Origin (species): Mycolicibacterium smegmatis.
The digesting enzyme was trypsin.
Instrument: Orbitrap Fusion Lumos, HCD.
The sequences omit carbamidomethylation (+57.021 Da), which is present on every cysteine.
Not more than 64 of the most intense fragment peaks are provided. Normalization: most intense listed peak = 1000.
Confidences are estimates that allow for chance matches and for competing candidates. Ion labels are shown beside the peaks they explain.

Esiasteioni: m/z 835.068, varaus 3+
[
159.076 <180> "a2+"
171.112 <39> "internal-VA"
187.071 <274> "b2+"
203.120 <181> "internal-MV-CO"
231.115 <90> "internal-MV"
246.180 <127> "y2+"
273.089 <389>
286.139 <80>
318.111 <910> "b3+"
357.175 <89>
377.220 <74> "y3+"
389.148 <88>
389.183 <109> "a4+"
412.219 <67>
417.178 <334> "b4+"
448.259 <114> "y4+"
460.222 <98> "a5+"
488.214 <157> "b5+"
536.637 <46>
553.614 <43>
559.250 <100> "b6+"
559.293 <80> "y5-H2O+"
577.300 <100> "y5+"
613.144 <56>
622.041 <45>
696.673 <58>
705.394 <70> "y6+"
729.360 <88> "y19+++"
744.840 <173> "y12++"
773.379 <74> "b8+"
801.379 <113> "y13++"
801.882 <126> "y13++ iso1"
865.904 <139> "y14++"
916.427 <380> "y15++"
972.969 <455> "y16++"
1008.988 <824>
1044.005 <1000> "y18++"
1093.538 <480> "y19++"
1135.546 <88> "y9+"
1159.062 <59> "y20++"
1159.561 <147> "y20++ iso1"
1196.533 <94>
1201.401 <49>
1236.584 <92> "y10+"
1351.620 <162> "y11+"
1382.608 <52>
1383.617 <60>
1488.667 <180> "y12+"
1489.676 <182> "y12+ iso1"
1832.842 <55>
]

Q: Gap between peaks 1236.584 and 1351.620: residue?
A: Gap 115.036: aspartate (D), residue mass 115.027.

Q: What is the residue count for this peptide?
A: Length: 22 residues.

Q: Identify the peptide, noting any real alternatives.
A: DAMVAALTELHDTDEWKEAMVK - 99%